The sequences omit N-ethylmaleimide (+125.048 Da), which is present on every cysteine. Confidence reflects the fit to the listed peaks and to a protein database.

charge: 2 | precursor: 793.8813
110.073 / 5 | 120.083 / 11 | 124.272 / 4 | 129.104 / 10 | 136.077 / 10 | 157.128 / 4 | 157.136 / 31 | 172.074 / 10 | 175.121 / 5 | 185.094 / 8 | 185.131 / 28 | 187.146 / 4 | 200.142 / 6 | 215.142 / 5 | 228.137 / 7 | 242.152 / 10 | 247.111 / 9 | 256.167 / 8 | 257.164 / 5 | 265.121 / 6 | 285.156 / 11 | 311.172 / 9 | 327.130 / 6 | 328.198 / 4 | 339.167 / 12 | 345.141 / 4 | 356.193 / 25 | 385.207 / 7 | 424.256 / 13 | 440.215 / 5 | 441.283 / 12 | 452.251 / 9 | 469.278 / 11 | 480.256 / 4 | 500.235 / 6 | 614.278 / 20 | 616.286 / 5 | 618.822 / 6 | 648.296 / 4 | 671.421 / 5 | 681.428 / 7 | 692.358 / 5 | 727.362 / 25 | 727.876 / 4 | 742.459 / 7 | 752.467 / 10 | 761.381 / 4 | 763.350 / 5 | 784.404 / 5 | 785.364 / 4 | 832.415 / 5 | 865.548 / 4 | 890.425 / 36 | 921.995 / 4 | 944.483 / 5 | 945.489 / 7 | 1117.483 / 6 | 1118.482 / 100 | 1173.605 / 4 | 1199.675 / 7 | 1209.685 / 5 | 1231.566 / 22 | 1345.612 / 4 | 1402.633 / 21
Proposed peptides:
  ALGNICYLNDEAR[Label:13C(6)15N(4)], probability 99%
Molecular formula: C61[13C]6H105N15[15N]4O23S | Calculated monoisotopic mass: 1585.7434 Da | Share of listed intensity explained: 66% | Source protein: GTPase-GDP dissociation stimulator vimar (vimar, A1Z6S7) | Location: 112-124 | Neutral mass: 1585.748 Da
Fragment matches:
y2 +AR[Label:13C(6)15N(4)] 256.17
y3 +E 385.21
y4 +D 500.24
y5 +N 614.28
y6 +L 727.36
y7 +Y 890.43
y8 +C 1118.48
y9 +I 1231.57
y9²⁺ 616.29
y10 +N 1345.61
b2 +AL 185.13
b3 +G 242.15
b4 +N 356.19
b5 +I 469.28
b12 1402.63
b4-NH3 339.17
b5-NH3 452.25
a2 157.14
a4 328.20
a5 441.28
parent-NH3²⁺ 785.36
GN internal 172.07
NI-CO internal 200.14
NI internal 228.14
LGN internal 285.16
Imm-Y 136.08

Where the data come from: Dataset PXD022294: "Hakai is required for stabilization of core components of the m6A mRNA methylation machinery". Derived from Drosophila melanogaster. Sample details: strain: S2R+; material: cells; silac mix: Hakai knockdown (heavy) vs lacZ control knockdown (light), forward. Protein cleavage by trypsin. The peptide ions were fragmented by HCD; the mass spectrometer was Q Exactive Plus.